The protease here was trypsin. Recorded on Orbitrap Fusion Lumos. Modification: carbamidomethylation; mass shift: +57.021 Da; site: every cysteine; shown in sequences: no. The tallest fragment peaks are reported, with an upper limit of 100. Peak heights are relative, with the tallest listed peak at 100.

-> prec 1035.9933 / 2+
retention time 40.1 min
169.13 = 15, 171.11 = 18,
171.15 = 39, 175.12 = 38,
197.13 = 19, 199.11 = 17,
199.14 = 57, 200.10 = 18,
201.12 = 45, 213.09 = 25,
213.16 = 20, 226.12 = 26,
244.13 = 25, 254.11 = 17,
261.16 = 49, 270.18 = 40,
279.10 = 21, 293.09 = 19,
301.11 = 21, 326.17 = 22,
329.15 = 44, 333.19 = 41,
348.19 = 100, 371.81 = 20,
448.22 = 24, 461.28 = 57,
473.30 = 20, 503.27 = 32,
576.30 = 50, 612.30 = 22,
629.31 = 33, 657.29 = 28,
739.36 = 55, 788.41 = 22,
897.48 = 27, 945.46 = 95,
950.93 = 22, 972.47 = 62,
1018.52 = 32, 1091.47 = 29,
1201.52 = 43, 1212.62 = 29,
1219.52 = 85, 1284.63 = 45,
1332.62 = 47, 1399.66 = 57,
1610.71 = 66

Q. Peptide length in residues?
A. Residues: 19.

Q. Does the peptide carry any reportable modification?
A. Nope.

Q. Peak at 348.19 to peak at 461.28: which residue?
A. That is a gap of 113.09, so it matches leucine or isoleucine (L/I) (residue mass 113.08).

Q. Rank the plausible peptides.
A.
  GLYGEHSDTTSAIYDISNK (0.90)

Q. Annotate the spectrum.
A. y3+ at 348.19, b12+ at 1219.52, b15+ at 1610.71, y4+ at 461.28, y6+ at 739.36, y5+ at 576.30, y2+ at 261.16, b13+ at 1332.62, b12-H2O+ at 1201.52, a6+ at 629.31, y11+ at 1212.62, b6+ at 657.29, y2-NH3+ at 244.13, y17++ at 950.93, b2+ at 171.11

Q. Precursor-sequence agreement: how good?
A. Using the theoretical m/z of 1035.9844, one obtains an error of +8.6 ppm.